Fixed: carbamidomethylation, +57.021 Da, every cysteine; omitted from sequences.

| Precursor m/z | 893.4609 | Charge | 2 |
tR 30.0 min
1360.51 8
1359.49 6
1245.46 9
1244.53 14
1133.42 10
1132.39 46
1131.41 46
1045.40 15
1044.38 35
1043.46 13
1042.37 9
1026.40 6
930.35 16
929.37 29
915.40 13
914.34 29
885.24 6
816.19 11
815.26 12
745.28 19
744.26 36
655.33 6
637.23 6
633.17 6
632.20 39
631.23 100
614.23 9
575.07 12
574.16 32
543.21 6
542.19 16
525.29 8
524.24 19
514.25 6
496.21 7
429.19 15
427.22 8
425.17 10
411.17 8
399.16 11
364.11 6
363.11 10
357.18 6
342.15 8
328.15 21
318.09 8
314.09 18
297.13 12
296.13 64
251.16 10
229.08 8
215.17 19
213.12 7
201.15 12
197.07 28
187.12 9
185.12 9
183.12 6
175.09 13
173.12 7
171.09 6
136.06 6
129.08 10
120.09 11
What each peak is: y1 = 175.09, a2 = 187.12, b2-H2O = 197.07, b2 = 215.17, b3-H2O = 296.13, b3 = 314.09, y3 = 363.11, a4 = 399.16, b4 = 427.22, a5 = 514.25, b5-H2O = 524.24, b5-H2O isotope = 525.29, b5 = 542.19, b5 isotope = 543.21, y5 = 574.16, y5 isotope = 575.07, y6 = 631.23, y6 isotope = 632.20, b6-H2O = 637.23, b6 = 655.33, y7 = 744.26, y7 isotope = 745.28, y8 = 815.26, y9 = 929.37, y9 isotope = 930.35, y10-H2O = 1026.40, b10 = 1042.37, y10 = 1044.38, y10 isotope = 1045.40, y11 = 1131.41, y12 = 1244.53, y12 isotope = 1245.46, y13 = 1359.49
Candidate: LTVLDLSDNALGPNGMR
Certainty: 0.99
Molecular formula: C75H128N22O26S
Precursor mass error: -1.0 ppm
Cleavages seen: 13 of 16
Measured neutral mass: 1784.907 Da
Order not shown by the fragments: L1-T2, P13-N14, G15-M16

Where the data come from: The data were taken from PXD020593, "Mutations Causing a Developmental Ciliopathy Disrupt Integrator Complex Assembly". Species listed for the study: Drosophila melanogaster and Homo sapiens. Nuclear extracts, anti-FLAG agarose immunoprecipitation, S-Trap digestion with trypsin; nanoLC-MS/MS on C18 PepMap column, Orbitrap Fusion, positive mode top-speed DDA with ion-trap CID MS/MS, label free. Experimental condition: strain: S2. Digest: trypsin. Acquired on Orbitrap Fusion. Fragment masses are of low resolution, good to about 0.5 m/z.